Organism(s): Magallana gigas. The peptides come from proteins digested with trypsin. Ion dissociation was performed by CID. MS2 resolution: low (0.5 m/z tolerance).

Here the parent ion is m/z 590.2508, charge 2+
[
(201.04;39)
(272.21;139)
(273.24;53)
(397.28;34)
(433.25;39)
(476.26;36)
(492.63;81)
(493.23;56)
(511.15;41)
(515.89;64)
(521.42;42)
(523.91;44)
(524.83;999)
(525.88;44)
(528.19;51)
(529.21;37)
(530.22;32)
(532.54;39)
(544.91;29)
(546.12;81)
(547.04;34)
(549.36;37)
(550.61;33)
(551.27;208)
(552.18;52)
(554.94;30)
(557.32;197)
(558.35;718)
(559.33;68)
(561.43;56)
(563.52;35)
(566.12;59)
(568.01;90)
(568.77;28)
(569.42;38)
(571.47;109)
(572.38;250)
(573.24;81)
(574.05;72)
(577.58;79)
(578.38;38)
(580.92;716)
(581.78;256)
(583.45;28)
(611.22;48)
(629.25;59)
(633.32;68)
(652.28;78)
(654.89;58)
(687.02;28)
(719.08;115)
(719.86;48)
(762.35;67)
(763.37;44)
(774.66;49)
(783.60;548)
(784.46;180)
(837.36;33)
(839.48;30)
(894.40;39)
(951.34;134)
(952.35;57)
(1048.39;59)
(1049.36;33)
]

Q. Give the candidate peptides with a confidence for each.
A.
#1 MPGGGQTPM[Oxidation]C[Carbamidomethyl]K: 0.99

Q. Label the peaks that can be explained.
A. a2 (201.04), b6-NH3 (511.15), y10 2+ (524.83), b6 (528.19), y4 (551.27), y4 isotope (552.18), precursor-H2O 2+ (580.92), b7-H2O (611.22), b7 (629.25), y5 (652.28), y6-H2O (762.35), y7 (837.36), y8 (894.40), y9 (951.34), y9 isotope (952.35), y10 (1048.39), y10 isotope (1049.36)

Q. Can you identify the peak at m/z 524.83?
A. m/z 524.83 = y10 2+; the last 10 residues (PGGGQTPMCK), charge 2+.

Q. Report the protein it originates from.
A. Uncharacterized protein (A0A8W8LF34), residues 84 to 94; number of other genes with the same peptide: 2.

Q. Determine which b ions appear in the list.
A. b6 and b7.

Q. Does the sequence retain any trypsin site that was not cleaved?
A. Zero.